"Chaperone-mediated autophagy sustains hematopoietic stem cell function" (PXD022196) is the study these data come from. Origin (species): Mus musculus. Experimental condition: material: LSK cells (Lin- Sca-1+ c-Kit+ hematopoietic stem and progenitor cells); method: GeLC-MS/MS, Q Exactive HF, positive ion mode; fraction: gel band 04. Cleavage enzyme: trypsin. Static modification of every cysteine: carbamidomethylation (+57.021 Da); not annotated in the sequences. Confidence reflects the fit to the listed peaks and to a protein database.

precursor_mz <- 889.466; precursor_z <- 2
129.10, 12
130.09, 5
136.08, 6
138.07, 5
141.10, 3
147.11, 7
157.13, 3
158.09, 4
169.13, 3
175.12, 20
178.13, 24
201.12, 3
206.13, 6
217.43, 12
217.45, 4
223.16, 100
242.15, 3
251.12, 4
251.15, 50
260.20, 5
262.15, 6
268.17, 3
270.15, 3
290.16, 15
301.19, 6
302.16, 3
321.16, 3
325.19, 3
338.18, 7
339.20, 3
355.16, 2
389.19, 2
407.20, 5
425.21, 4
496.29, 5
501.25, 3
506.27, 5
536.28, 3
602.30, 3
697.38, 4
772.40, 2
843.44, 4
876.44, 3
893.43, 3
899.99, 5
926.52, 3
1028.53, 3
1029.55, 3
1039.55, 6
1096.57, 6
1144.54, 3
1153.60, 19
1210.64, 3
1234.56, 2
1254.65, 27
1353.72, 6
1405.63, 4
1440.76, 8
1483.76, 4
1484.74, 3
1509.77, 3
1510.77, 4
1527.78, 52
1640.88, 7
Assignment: HISSVTGGPVAAVTYYR
Confidence: 0.99
Calculated mass: 1776.9159 Da; Share of listed intensity explained: 67%; Bonds covered: 14 of 16; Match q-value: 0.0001
Matched peaks:
175.12	y1
501.25	y3
602.30	y4
772.40	y6
843.44	y7
1039.55	y9
1096.57	y10
1153.60	y11
1254.65	y12
1353.72	y13
1527.78	y15
1640.88	y16
251.15	b2
338.18	b3
425.21	b4
1440.76	b15
158.09	y1-NH3
321.16	y2-NH3
1509.77	y15-H2O
1510.77	y15-NH3
407.20	b4-H2O
506.27	b5-H2O
223.16	a2
201.12	internal IS
242.15	internal VAA
268.17	internal PVA
325.19	internal GPVA
339.20	internal PVAA
136.08	immonium Y